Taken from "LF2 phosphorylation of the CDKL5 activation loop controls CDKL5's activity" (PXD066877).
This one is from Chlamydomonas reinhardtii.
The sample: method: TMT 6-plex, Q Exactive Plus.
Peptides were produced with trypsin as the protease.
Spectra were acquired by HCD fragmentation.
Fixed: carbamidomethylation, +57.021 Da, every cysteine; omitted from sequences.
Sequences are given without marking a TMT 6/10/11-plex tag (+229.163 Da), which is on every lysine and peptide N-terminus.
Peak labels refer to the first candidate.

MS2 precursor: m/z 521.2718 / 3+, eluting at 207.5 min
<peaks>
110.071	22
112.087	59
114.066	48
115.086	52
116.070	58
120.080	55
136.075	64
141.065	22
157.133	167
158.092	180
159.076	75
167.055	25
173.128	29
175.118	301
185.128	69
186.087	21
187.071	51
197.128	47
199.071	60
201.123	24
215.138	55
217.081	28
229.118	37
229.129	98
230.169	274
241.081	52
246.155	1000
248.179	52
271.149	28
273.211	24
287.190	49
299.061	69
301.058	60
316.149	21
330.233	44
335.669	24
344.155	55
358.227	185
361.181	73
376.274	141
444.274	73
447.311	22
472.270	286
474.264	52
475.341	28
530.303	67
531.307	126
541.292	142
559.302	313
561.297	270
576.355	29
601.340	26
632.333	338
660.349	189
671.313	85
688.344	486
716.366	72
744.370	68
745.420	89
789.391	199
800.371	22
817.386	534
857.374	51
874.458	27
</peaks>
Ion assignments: Imm-R-NH3 = 112.087; internal AS-H2O = 141.065; internal IA-CO = 157.133; y1-NH3 = 158.092; internal AS = 159.076; internal SL-CO = 173.128; y1 = 175.118; internal IA = 185.128; internal AN = 186.087; internal DA = 187.071; internal SE-H2O = 199.071; internal SL = 201.123; internal SE = 217.081; internal LD = 229.118; y2-NH3 = 229.129; cleaved tag = 230.169; y2 = 246.155; b1 = 287.190; internal SLD = 316.149; a2 = 330.233; y3-NH3 = 344.155; b2 = 358.227; y3 = 361.181; a3 = 444.274; b3 = 472.270; y4 = 474.264; a4 = 531.307; b4-H2O = 541.292; b4 = 559.302; y5 = 561.297; y6 = 632.333; a5 = 660.349; b5-NH3 = 671.313; b5 = 688.344; y7 = 745.420; a6 = 789.391; b6 = 817.386; y8 = 874.458
Interpretation: GANSEEIASLDAR, 99%
Mods: only the fixed ones; Calculated mass: 1560.7947 Da; Mass error: -0.7 ppm; Matched intensity: 83%; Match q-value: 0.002; Protein match: Uncharacterized protein (CHLRE_03g161550v5, A8IFZ1); Organism: Chlamydomonas reinhardtii; Order taken from the database: none